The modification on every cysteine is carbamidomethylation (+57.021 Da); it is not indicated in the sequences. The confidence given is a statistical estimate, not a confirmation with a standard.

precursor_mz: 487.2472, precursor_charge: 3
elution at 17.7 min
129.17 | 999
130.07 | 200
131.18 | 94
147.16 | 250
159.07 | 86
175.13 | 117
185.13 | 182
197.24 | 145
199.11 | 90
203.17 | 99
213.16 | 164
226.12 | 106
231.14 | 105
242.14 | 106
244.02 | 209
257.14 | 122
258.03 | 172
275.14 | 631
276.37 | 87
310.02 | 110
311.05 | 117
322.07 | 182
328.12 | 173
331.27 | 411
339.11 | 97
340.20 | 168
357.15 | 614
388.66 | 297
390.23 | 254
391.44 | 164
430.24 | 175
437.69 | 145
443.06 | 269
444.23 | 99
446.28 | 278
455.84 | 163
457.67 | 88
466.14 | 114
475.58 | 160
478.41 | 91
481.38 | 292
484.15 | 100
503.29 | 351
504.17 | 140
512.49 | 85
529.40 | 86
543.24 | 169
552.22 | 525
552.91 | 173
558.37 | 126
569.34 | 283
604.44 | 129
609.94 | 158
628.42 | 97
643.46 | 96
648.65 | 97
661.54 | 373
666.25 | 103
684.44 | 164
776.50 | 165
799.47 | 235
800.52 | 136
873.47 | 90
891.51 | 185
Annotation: y1-H2O (129.17) | y1 (147.16) | b2 (242.14) | y2 (275.14) | y6++ (331.27) | b3-NH3 (340.20) | b3 (357.15) | y7++ (388.66) | y3 (390.23) | y8++ (446.28) | y4 (503.29) | y4 13C (504.17) | y10++ (552.22) | b5 (569.34) | y5 (604.44) | y11++ (609.94) | y6 (661.54) | b6 (684.44) | y7 (776.50) | b7 (799.47) | b7 13C (800.52) | y8 (891.51)
Ranking:
#1 KLDPDN[+0.9840]DGTLDKK - secure, 99%
PTMs: deamidation on N6
Elemental formula: C61H102N16O25
Monoisotopic mass: 1458.7202 Da
Precursor error: -0.3 ppm
Explained intensity: 55%
Bond coverage: 10 of 12
Measured neutral mass: 1458.720 Da
Residues the ladder does not order: K1-L2, P4-D5

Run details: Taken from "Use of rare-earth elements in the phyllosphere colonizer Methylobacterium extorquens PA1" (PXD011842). The sample originates from Methylorubrum extorquens PA1. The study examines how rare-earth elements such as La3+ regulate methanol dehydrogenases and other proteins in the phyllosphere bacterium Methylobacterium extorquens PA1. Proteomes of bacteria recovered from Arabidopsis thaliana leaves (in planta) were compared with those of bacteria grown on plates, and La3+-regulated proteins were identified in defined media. Sample details: strain: PA1; material: bacterial cells; setting: in planta (Arabidopsis thaliana phyllosphere). The enzyme used for digestion was trypsin. MS/MS on Orbitrap Fusion, fragmentation by HCD. Fragment masses are of low resolution, good to about 0.5 m/z.